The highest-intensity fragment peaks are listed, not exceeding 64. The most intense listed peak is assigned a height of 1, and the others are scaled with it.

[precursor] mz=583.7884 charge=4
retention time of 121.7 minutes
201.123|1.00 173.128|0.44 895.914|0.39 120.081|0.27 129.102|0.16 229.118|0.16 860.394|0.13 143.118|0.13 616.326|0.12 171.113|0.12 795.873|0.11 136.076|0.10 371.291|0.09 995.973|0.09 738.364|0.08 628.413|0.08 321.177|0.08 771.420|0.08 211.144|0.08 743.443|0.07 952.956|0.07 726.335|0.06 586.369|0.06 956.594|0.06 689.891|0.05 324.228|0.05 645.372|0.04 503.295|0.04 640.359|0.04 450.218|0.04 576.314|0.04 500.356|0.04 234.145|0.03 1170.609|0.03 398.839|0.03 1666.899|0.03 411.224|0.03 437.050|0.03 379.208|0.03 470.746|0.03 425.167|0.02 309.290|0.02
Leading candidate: DIISIAEDEDLRVHFEESSK
ID confidence: secure, 99%
Modified residues: none
Chemical formula: C100H158N26O38
Precursor error: +0.6 ppm
Cleavages seen: 11 of 19
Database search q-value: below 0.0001
Protein: X-ray repair cross-complementing protein 6 (XRCC6, P12956)
Location: 219-238
Protein's organism: Homo sapiens
Measured neutral mass: 2331.124 Da
Residues the ladder does not order: D1-I2, S4-I5, E9-D10, L11-H14, F15-E16, S19-K20
Interpreted peaks: 120.081 (immonium F) | 129.102 (y1-H2O) | 201.123 (a2) | 229.118 (b2) | 234.145 (y2) | 321.177 (y3) | 411.224 (y10+++) | 450.218 (y4) | 616.326 (y10++) | 726.335 (y6) | 738.364 (y12++) | 795.873 (y13++) | 860.394 (y14++) | 895.914 (y15++) | 995.973 (y17++)

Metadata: The biological source of the sample is Homo sapiens. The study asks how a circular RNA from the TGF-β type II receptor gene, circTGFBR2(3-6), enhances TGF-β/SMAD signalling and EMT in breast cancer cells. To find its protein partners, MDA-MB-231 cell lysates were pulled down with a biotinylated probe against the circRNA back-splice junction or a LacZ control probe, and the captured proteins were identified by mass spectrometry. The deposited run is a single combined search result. Sample details: strain: MDA-MB-231; material: cell lysate; extract: RNA pull-down with biotinylated antisense probe, on-bead tryptic digest. Cleaved with trypsin. The mass spectrometer used was Orbitrap Exploris 480, with HCD as the fragmentation method.